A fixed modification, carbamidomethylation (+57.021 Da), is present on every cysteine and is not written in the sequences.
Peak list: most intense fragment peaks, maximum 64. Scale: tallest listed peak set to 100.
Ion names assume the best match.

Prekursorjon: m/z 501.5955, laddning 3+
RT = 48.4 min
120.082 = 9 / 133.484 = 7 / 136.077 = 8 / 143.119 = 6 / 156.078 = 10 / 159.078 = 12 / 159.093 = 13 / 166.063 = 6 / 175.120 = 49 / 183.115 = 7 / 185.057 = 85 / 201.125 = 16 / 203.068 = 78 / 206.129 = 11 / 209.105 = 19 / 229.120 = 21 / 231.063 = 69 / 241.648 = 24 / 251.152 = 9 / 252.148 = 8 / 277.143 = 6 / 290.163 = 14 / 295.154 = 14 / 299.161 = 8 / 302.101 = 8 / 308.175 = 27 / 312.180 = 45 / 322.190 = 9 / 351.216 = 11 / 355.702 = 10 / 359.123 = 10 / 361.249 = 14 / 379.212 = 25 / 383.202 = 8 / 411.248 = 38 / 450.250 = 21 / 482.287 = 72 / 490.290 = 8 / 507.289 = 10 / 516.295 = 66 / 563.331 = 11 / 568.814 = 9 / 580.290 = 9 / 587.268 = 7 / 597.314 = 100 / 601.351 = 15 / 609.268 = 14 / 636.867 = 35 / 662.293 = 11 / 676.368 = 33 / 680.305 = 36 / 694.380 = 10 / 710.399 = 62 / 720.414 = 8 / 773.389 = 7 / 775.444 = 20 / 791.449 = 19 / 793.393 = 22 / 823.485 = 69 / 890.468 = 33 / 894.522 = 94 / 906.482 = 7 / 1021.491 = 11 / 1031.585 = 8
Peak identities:
175.120,y1
312.180,y2
411.248,y3
206.129,y3^2
482.287,y4
241.648,y4^2
597.314,y5
299.161,y5^2
710.399,y6
355.702,y6^2
823.485,y7
894.522,y8
1031.585,y9
516.295,y9^2
601.351,y11^2
636.867,y12^2
694.380,y13^2
231.063,b2
302.101,b3
359.123,b4
609.268,b6
680.305,b7
793.393,b8
906.482,b9
295.154,y2-17
580.290,y5-17
507.289,y9-18^2
662.293,b7-18
203.068,a2
201.125,LD-28 internal
209.105,HA internal
229.120,LD internal
251.152,LH internal
308.175,GLH internal
322.190,LHA internal
379.212,AGLH internal
Peptide call: DDAGLHALLDAVHR
How sure: very high
Other candidates: n/a
Mods: none | Cleavages seen: 13 of 13 | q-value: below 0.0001 | From protein: Fatty acid synthase (LOC113498344, A0A7E5W0P0) | Taxon: Trichoplusia ni | Observed mass: 1501.765 Da | Order not fixed by the main ion series: none

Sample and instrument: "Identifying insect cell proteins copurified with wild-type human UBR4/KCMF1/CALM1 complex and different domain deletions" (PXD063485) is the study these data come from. The sample derives from Trichoplusia ni. Sample details: strain: High Five cells; material: purified recombinant human UBR4/KCMF1/CALM1 complex with copurified insect proteins; extract: HisTrap affinity and size-exclusion purification. Proteins were proteolysed with trypsin. Instrument: Orbitrap Exploris 480; fragmentation: HCD.